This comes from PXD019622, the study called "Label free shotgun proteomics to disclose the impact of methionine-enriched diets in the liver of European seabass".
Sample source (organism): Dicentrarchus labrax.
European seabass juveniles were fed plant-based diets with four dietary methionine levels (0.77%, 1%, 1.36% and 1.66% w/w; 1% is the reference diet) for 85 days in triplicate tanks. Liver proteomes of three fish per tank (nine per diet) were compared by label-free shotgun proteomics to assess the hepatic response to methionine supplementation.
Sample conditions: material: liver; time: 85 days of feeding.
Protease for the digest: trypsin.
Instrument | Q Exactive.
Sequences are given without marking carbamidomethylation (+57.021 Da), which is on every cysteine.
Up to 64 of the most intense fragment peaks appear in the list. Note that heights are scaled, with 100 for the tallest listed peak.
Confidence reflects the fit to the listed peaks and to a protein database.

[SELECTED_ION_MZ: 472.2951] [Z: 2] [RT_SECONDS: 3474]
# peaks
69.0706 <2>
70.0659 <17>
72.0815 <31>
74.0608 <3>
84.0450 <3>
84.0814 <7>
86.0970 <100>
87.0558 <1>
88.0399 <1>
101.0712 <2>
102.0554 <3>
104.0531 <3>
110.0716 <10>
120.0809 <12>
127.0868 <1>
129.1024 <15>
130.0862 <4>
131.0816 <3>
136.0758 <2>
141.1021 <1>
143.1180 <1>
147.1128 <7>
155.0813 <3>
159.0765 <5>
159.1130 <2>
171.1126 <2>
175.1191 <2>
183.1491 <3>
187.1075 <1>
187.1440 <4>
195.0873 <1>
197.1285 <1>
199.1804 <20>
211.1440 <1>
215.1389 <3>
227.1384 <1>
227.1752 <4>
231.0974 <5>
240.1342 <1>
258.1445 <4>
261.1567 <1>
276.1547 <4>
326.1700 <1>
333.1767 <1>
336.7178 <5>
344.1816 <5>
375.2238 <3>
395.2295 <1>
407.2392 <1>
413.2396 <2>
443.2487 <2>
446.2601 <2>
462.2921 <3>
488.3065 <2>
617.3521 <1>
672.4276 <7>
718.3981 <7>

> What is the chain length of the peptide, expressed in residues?
9 amino acid residues.

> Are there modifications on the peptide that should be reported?
No, none to report.

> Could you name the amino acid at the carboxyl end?
That is lysine (K).

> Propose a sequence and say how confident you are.
SAIPITTLK
Assignment confidence: fairly high
Also possible: n/a

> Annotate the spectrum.
70.0659 → immonium P
74.0608 → immonium T
84.0814 → immonium K-NH3
86.0970 → immonium L/I
129.1024 → y1-H2O
130.0862 → y1-NH3
131.0816 → a2
147.1128 → y1
159.0765 → b2
183.1491 → int IP-CO
187.1440 → int IT-CO
197.1285 → int IT-H2O
211.1440 → int IP
215.1389 → int IT
336.7178 → y6++
413.2396 → int PITT
462.2921 → y4
672.4276 → y6

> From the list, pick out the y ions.
y1, y4 and y6.

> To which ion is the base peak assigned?
The signal at m/z 86.0970 corresponds to immonium L/I, namely the immonium ion of leucine or isoleucine.

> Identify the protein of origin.
Calpastatin (cast, A0A8C4INJ2), residues 290 to 298; it is shared, with other genes numbering 2.

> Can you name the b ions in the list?
b2.